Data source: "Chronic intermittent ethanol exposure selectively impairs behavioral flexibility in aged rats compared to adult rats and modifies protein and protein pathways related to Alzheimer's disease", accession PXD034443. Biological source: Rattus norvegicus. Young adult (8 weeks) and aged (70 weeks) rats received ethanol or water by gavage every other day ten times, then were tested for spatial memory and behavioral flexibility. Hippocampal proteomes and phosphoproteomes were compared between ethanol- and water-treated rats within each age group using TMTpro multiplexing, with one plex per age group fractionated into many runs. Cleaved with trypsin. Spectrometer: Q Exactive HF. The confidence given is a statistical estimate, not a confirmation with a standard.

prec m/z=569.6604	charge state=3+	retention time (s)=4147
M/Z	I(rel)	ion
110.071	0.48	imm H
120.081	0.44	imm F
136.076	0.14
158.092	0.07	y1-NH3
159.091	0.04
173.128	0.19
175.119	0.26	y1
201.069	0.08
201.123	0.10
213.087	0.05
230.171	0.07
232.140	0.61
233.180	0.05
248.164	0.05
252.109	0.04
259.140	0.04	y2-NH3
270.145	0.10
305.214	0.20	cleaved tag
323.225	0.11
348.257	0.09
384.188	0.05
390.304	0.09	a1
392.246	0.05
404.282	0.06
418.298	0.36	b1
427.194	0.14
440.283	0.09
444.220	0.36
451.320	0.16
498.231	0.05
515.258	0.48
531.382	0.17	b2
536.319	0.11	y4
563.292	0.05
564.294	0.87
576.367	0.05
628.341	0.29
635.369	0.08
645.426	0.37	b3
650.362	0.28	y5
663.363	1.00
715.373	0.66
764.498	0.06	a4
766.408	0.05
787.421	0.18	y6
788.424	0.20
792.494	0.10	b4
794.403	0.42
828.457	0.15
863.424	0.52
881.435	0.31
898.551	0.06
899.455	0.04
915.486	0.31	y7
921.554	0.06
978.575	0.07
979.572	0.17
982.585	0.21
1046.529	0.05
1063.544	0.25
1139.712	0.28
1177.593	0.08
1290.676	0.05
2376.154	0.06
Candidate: [+304.2071]-LLNFQHNFITR
How sure: 99%
Mods: a TMTpro tag on the N-terminus
Theoretical neutral mass: 1705.9589 Da
Protein: Leucine-rich repeat-containing protein 49 (Lrrc49, F7FG58)
Species: Rattus norvegicus
Stretches of unproven order: F8-T10